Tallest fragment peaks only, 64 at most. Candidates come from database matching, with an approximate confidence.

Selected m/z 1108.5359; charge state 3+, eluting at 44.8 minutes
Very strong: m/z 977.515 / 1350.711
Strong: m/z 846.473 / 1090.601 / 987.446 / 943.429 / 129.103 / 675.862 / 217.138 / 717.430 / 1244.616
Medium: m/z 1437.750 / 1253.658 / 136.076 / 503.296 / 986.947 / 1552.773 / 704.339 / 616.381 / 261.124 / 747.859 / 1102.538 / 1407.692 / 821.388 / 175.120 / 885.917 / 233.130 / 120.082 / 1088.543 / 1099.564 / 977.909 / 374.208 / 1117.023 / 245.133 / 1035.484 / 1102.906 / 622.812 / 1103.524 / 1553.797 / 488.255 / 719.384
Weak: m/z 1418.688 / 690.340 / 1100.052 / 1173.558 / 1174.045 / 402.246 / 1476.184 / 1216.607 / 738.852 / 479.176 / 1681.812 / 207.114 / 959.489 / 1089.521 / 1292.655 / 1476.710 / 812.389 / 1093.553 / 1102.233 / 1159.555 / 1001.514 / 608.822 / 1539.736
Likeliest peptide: MIKDERWEGVYSFEDSPYLMETLTNLR via the M+1 peak
Chance of being right: 90%
Formula: C148H224N36O47S2 | Calculated monoisotopic mass: 3321.5686 Da | Share of listed intensity explained: 82% | Bonds covered: 20 of 26
Peak identities:
* 120.082 = immonium F
* 136.076 = immonium Y
* 175.120 = y1
* 217.138 = a2
* 233.130 = int. PY-CO
* 245.133 = b2
* 261.124 = int. PY
* 374.208 = int. PYL
* 402.246 = y3
* 479.176 = int. SFED
* 488.255 = b4
* 503.296 = y4
* 616.381 = y5
* 622.812 = b10²⁺
* 675.862 = y11²⁺
* 704.339 = b11²⁺
* 717.430 = y6
* 719.384 = y12²⁺
* 738.852 = b12-H2O²⁺
* 747.859 = b12²⁺
* 812.389 = b13-H2O²⁺
* 821.388 = b13²⁺
* 846.473 = y7
* 885.917 = b14²⁺
* 943.429 = b15²⁺
* 959.489 = b7
* 977.515 = y8
* 986.947 = b16²⁺
* 987.446 = b16²⁺ iso1
* 1035.484 = b17²⁺
* 1089.521 = y18²⁺
* 1090.601 = y9
* 1102.538 = parent-NH3³⁺
* 1173.558 = b19²⁺
* 1174.045 = y20-NH3²⁺
* 1244.616 = b10
* 1253.658 = y10
* 1350.711 = y11
* 1407.692 = b11
* 1437.750 = y12
* 1476.710 = b12-H2O
* 1539.736 = y25²⁺
* 1552.773 = y13
* 1681.812 = y14

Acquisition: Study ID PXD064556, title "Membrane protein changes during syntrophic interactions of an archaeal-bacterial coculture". Species listed for the study: Nitratidesulfovibrio vulgaris str. Hildenborough and Methanococcus maripaludis S2. Experimental condition: material: whole cells; medium: CCMA medium, anaerobic, 37 °C; time: stationary phase. Enzymatic digestion was performed using trypsin. These are HCD spectra acquired on Orbitrap Exploris 480.